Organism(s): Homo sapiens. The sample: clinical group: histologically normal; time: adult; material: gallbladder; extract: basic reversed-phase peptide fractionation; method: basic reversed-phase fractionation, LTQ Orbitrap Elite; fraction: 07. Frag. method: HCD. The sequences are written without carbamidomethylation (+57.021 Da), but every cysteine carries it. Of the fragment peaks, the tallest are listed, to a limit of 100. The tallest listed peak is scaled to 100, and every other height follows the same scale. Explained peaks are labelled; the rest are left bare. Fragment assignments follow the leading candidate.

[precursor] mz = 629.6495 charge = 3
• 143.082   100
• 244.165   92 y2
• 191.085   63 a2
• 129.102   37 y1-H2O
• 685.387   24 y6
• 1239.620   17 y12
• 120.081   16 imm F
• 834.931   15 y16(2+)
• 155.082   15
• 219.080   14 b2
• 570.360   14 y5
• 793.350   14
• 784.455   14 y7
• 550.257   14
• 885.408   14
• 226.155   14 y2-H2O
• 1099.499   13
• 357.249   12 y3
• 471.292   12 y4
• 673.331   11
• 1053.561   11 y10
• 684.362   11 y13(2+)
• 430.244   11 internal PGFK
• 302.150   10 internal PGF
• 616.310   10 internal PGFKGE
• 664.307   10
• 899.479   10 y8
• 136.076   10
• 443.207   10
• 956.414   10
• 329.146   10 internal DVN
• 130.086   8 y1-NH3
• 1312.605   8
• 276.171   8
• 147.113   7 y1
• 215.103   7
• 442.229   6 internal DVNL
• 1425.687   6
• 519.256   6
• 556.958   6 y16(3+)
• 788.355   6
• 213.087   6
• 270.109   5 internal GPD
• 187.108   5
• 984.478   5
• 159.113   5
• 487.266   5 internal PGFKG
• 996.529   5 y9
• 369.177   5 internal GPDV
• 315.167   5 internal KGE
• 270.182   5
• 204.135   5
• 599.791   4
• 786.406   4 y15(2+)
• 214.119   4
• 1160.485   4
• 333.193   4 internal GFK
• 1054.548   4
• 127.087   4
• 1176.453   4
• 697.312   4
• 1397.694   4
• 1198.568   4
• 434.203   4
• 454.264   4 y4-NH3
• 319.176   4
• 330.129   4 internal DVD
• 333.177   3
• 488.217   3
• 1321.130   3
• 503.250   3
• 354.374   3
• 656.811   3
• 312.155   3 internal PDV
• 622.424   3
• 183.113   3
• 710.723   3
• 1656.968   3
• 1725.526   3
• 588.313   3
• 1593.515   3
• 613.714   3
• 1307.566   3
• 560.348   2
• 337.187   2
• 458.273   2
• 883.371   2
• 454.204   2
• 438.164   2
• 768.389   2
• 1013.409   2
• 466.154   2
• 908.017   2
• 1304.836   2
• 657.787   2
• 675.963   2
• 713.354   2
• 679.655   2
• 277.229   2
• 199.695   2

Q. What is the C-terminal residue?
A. Lysine (K).

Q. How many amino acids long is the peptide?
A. Its length is 18 residues.

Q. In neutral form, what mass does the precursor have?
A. 1885.927 Da, which is the difference m/z − 1.00728 multiplied by 3.

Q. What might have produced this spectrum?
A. SMPGFKGEGPDVDVNLPK
Assignment confidence: 99%
Lower-ranked matches: none in contention